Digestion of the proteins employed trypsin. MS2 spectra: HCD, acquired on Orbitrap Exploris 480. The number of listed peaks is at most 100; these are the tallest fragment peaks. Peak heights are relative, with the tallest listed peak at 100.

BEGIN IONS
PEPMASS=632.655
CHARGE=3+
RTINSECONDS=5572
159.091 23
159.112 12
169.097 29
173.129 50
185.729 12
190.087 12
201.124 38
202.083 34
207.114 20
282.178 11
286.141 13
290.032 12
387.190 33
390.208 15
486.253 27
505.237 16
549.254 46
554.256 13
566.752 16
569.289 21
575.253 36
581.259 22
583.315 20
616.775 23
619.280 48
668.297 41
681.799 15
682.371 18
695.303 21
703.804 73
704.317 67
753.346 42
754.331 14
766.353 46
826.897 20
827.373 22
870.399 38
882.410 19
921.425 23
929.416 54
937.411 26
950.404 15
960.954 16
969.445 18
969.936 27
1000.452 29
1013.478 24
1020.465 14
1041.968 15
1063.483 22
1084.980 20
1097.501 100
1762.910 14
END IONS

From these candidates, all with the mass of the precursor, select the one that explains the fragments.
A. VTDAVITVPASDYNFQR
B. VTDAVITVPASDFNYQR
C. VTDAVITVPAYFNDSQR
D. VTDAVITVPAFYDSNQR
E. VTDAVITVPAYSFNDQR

C

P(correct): 0.99
Annotation: y3 (390.208), y4 (505.237), y5 (619.280), y6 (766.353), y7 (929.416), y8 (1000.452), y9 (1097.501), y9^2 (549.254), b2 (201.124), b4 (387.190), b5 (486.253), b7-18 (682.371), a2 (173.129), int(DAV) (286.141)